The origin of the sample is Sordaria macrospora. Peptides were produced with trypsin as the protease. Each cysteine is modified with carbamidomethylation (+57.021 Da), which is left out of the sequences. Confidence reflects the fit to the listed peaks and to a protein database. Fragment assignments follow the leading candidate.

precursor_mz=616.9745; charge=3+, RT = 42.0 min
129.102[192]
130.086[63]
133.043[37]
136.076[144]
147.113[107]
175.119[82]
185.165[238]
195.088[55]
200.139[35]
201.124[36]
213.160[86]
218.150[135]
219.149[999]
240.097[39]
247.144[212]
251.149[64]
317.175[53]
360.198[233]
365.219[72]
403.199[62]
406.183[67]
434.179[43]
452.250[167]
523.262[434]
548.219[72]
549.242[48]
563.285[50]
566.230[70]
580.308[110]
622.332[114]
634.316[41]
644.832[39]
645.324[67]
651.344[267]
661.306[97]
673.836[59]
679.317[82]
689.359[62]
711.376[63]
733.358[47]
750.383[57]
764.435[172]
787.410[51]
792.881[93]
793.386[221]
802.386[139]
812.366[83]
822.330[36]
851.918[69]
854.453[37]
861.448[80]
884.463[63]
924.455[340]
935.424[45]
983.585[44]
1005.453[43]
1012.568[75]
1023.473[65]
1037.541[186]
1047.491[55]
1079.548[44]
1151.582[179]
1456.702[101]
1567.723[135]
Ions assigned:
* 129.102 = y1-H2O+
* 130.086 = y1-NH3+
* 133.043 = Imm-C(cam)
* 147.113 = y1+
* 195.088 = int. GH
* 200.139 = y2-H2O+
* 201.124 = y2-NH3+
* 218.150 = y2+
* 219.149 = a2+
* 247.144 = b2+
* 317.175 = y6-H2O++
* 365.219 = y3+
* 452.250 = y4+
* 563.285 = y5-NH3+
* 580.308 = y5+
* 634.316 = y6-NH3+
* 644.832 = y11++
* 651.344 = y6+
* 764.435 = y7+
* 792.881 = y14-H2O++
* 812.366 = b7+
* 924.455 = y8+
* 1037.541 = y9+
* 1151.582 = y10+
* 1456.702 = y13-NH3+
Best candidate: FVEQGHNICLAQSFAK (99%)
Calculated mass: 1847.8989 Da
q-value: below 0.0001
Source protein: Aspartate aminotransferase (SMACR_08142, A0A8S8ZH96)
Organism: Sordaria macrospora
Precursor neutral mass: 1847.902 Da
Order not fixed by the main ion series: F1-V2, E3-G5